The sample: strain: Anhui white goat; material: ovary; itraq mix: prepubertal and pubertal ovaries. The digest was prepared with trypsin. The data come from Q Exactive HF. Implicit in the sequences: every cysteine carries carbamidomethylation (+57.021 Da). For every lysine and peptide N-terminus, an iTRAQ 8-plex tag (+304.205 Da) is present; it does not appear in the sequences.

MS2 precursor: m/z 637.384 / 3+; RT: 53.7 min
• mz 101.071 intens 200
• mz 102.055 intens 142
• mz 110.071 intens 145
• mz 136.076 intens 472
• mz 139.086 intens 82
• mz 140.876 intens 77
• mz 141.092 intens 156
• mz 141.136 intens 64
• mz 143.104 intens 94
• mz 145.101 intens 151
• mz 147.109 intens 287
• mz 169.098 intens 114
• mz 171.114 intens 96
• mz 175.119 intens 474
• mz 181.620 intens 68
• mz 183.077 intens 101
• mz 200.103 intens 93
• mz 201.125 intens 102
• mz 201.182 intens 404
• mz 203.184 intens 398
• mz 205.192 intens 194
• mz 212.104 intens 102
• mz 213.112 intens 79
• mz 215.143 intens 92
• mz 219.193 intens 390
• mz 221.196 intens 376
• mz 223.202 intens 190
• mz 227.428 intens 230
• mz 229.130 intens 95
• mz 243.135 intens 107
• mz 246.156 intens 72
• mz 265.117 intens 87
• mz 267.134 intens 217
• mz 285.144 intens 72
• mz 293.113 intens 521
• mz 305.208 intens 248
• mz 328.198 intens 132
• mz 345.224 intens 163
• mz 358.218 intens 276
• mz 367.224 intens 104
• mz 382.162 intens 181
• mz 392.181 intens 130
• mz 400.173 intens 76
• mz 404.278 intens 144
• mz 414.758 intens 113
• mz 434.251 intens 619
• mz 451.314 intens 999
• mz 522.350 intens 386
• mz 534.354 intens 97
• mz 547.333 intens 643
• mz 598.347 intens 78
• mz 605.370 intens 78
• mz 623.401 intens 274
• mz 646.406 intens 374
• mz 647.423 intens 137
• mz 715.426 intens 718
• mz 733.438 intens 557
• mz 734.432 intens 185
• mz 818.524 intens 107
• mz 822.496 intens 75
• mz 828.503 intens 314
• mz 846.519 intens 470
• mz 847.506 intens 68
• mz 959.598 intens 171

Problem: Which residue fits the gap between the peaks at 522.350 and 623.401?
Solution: The distance between the peaks is 101.051, which fits the residue mass of threonine (T), 101.048.

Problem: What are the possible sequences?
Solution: EIVSLIEAQTAK
Match probability: 99%

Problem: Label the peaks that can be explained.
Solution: 101.071 [Imm-Q]; 102.055 [Imm-E]; 200.103 [AQ internal]; 305.208 [cleaved tag]; 367.224 [y4-H2O++]; 434.251 [b1]; 451.314 [y1]; 522.350 [y2]; 547.333 [b2]; 623.401 [y3]; 646.406 [b3]; 715.426 [b4-H2O]; 733.438 [b4]; 734.432 [y4-NH3]; 818.524 [a5]; 822.496 [y5]; 828.503 [b5-H2O]; 846.519 [b5]; 959.598 [b6]